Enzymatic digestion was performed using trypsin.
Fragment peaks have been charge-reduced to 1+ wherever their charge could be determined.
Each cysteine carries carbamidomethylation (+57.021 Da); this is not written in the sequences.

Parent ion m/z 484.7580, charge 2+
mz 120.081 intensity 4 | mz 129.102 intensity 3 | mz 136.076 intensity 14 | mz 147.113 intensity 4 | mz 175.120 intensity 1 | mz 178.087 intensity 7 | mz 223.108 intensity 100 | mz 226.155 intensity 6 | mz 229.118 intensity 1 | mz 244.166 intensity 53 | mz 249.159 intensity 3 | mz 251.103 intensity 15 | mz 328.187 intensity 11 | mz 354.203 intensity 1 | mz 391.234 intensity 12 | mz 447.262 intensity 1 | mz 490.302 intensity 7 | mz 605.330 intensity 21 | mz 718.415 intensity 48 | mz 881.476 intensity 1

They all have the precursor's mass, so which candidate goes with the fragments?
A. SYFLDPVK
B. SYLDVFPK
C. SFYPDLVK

The answer is B.

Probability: 0.99
Fragment ions:
223.108 → a2
244.166 → y2
718.415 → y6
605.330 → y5
251.103 → b2
136.076 → immonium Y
391.234 → y3
328.187 → internal-LDV
490.302 → y4
226.155 → y2-H2O
147.113 → y1
120.081 → immonium F
129.102 → y1-H2O
881.476 → y7
229.118 → internal-LD